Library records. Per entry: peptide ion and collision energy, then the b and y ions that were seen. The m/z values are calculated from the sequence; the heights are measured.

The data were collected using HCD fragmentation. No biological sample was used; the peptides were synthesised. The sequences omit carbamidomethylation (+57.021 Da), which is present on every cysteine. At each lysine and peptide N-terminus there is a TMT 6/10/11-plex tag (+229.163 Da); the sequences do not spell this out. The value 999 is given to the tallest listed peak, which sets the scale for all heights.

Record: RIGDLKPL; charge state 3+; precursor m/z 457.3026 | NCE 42
132.102	10 = y1+
193.639	130 = b1++
229.155	859 = y2+
278.692	30 = b3++
336.206	999 = b4++
392.748	60 = b5++
492.818	80 = y7++
499.355	20 = b2+
556.377	30 = b3+
571.377	80 = b6++
586.413	80 = y3+
671.404	410 = b4+
699.497	50 = y4+
784.488	190 = b5+
871.545	20 = y6+
984.629	30 = y7+

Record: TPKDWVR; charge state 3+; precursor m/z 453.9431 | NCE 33
175.119	340 = y1+
274.187	10 = y2+
331.218	80 = b1+
393.268	50 = b3++
450.781	999 = b4++
460.267	330 = y3+
515.306	170 = y6++
543.821	280 = b5++
575.294	10 = y4+
593.355	160 = b6++

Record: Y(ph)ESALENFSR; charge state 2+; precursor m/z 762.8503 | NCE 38
175.119	999 = y1+
262.151	280 = y2+
409.219	240 = y3+
473.200	410 = b1+
523.262	819 = y4+
602.242	370 = b2+
652.305	180 = y5+
689.274	270 = b3+
760.312	879 = b4+
765.389	170 = y6+
836.426	150 = y7+
873.396	559 = b5+
923.458	410 = y8+
1002.438	450 = b6+
1052.501	170 = y9+
1116.481	320 = b7+
1350.582	250 = b9+

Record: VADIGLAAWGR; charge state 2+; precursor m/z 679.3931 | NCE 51
175.119	390 = y1+
232.140	120 = y2+
329.239	310 = b1+
400.276	160 = b2+
418.220	70 = y3+
489.257	50 = y4+
515.303	999 = b3+
560.294	40 = y5+
628.387	150 = b4+
673.378	10 = y6+
685.408	589 = b5+
730.399	20 = y7+
798.492	100 = b6+
843.484	80 = y8+
869.529	20 = b7+

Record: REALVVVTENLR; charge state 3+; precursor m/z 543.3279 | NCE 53
175.119	999 = y1+
193.639	490 = b1++
258.161	839 = b2++
266.148	10 = y4++
288.203	170 = y2+
293.679	739 = b3++
350.221	450 = b4++
386.271	410 = b1+
399.755	410 = b5++
402.246	290 = y3+
449.290	210 = b6++
498.824	40 = b7++
515.314	180 = b2+
531.289	100 = y4+
586.351	290 = b3+
632.336	200 = y5+
699.435	330 = b4+
731.405	130 = y6+
798.503	180 = b5+
830.473	60 = y7+
897.572	40 = b6+
929.541	10 = y8+

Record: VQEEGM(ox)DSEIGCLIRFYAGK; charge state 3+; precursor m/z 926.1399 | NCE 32
329.239	333 = b1+
457.297	166 = b2+
586.340	166 = b3+
715.382	166 = b4+
763.939	333 = y11++
871.977	999 = y13++

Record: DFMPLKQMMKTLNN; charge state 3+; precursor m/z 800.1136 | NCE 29
247.104	61 = y2+
345.197	795 = b1+
492.266	306 = b2+
595.854	693 = b6++
623.306	591 = b3+
659.883	612 = b7++
725.404	387 = b8++
783.449	224 = y9++
790.924	408 = b9++
818.493	184 = y5+
888.517	999 = y11++
949.534	265 = y6+
1020.077	122 = b11++
1027.572	326 = y13++
1080.574	184 = y7+
1208.633	204 = y8+

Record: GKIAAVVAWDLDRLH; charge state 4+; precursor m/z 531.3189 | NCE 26
156.077	270 = y1+
213.135	80 = y3++
327.190	80 = y5++
384.704	70 = y6++
414.789	20 = b4++
425.262	40 = y3+
450.308	170 = b5++
477.743	210 = y7++
499.842	699 = b6++
513.262	110 = y8++
540.289	190 = y4+
549.376	759 = b7++
562.796	20 = y9++
584.895	999 = b8++
618.705	140 = b13+++
653.373	190 = y5+
656.400	460 = b14+++
677.934	30 = b9++
735.448	190 = b10++
768.400	330 = y6+
849.503	20 = b12++
954.479	130 = y7+
1025.516	60 = y8+

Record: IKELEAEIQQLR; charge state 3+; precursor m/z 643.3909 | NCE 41
175.119	300 = y1+
288.203	50 = y2+
343.254	130 = b1+
350.760	80 = b2++
415.281	380 = b3++
416.262	50 = y3+
471.823	160 = b4++
536.344	430 = b5++
544.320	90 = y4+
571.863	320 = b6++
636.384	999 = b7++
657.404	210 = y5+
692.926	240 = b8++
756.956	150 = b9++
786.447	80 = y6+
793.459	200 = y11++
820.985	30 = b10++
829.555	10 = b3+
857.484	260 = y7+
986.527	170 = y8+
1071.681	30 = b5+
1099.611	160 = y9+
1142.719	30 = b6+
1228.653	100 = y10+
1271.761	70 = b7+